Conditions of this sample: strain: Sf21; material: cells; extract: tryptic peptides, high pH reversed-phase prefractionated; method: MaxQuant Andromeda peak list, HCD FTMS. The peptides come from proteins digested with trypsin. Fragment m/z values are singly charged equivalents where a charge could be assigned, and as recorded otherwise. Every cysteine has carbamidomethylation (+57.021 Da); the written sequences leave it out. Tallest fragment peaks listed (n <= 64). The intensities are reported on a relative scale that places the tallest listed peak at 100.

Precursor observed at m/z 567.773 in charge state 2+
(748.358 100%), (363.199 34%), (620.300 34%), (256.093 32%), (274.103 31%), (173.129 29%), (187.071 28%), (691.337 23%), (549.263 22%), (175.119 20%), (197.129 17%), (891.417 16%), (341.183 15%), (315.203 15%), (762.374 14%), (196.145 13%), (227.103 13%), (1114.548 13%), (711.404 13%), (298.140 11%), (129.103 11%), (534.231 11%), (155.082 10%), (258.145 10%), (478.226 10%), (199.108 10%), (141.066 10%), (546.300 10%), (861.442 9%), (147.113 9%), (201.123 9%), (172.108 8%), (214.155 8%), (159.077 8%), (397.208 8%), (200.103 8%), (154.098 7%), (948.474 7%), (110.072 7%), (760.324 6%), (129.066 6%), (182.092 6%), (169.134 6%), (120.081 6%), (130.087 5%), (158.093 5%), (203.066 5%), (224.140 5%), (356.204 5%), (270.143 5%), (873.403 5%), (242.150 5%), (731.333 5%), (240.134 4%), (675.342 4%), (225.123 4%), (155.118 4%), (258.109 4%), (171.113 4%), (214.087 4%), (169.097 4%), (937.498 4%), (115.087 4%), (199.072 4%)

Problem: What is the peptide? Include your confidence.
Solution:
- ADSLGAAADTSR, firm

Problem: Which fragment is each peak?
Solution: 129.07: int GA, 158.09: y_1-NH3, 159.08: a_2, 171.11: int LG, 173.13: int SL-CO, 175.12: y_1, 187.07: b_2, 200.10: int GAA, 201.12: int SL, 203.07: int DS, 240.13: int SLG-H2O, 242.15: int LGA, 256.09: b_3-H2O, 258.11: int AAD, 258.15: int SLG, 274.10: b_3, 363.20: y_3, 478.23: y_4, 549.26: y_5, 620.30: y_6, 691.34: y_7, 731.33: y_8-NH3, 748.36: y_8, 861.44: y_9, 873.40: b_10, 948.47: y_10

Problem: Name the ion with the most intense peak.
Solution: Ion y_8 is the peak at m/z 748.358: the last 8 residues (GAAADTSR), charge 1+.